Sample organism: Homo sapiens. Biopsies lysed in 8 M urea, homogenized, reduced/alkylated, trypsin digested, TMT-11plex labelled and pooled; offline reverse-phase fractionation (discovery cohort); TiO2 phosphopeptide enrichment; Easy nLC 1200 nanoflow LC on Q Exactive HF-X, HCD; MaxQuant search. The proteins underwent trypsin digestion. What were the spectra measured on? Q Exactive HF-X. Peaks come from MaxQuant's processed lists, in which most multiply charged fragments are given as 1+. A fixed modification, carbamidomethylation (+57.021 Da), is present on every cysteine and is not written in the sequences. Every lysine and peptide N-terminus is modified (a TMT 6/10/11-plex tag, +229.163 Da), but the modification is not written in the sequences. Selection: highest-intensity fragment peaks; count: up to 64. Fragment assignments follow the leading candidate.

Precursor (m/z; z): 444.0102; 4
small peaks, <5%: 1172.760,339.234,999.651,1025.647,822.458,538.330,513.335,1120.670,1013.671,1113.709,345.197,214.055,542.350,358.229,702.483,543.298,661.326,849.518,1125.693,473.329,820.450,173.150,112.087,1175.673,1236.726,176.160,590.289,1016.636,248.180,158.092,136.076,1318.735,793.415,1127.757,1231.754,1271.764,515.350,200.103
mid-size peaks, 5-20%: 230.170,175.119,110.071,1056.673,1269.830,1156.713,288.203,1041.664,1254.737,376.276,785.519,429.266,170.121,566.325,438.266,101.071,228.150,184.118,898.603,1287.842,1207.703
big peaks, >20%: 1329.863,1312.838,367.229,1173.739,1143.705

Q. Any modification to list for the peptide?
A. Yes, it is modified: oxidation on M8.

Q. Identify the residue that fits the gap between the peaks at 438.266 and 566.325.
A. That is a gap of 128.059, so it matches glutamine (Q) (residue mass 128.059).

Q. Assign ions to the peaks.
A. immonium Q = 101.071, immonium H = 110.071, immonium R-NH3 = 112.087, y1-NH3 = 158.092, y1 = 175.119, b1²⁺ = 184.118, tag ion = 230.170, a1 = 339.234, b1 = 367.229, b2 = 438.266, y2-NH3 = 515.350, a3 = 538.330, b3 = 566.325, y4 = 702.483, y5-CH4SO = 785.519, b6-H2O = 793.415, y5 = 849.518, y6-CH4SO = 898.603, y7-CH4SO = 999.651, y8-CH4SO = 1056.673, y8 = 1120.670, y9-CH4SO = 1143.705, y9 = 1207.703, y10-CH4SO = 1271.764, y10-NH3 = 1318.735

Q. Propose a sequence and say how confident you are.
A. {"HAQSGTIM[+15.9949]AVKR": "99%"}

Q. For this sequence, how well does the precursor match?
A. -0.9 ppm, based on a calculated m/z of 444.0106.